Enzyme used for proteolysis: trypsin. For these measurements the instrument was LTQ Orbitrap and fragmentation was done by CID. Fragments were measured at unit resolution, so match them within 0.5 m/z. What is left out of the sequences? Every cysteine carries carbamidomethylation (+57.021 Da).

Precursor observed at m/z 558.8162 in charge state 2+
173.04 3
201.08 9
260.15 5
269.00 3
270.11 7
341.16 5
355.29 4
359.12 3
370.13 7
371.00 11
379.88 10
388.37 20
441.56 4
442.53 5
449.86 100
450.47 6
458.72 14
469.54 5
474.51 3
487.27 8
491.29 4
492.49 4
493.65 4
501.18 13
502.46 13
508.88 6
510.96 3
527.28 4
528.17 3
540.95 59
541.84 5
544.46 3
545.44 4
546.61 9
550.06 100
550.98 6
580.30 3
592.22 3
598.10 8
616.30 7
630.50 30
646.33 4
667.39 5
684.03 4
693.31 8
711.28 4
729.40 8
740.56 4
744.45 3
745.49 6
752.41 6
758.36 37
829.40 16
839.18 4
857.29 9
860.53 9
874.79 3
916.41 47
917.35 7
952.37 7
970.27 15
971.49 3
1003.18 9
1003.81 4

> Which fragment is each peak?
  173.04 a2
  201.08 b2
  270.11 b3-H2O
  341.16 b4-H2O
  359.12 b4
  370.13 y3-H2O
  379.88 y6++
  388.37 y3
  449.86 y8-H2O++
  458.72 y8++
  487.27 b5
  501.18 y4
  502.46 y9++
  550.06 prec-H2O++
  598.10 b6-H2O
  616.30 b6
  630.50 y5
  711.28 b7-H2O
  729.40 b7
  758.36 y6
  829.40 y7
  857.29 b8
  916.41 y8
  917.35 y8 13C
  952.37 b9-H2O
  970.27 b9
  1003.18 y9

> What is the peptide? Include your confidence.
1. LSSAQEIQIK 99%

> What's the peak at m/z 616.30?
m/z 616.30 represents b6, namely the first 6 residues (LSSAQE), charge 1+.

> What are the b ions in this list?
b2, b4, b5, b6, b7, b8 and b9.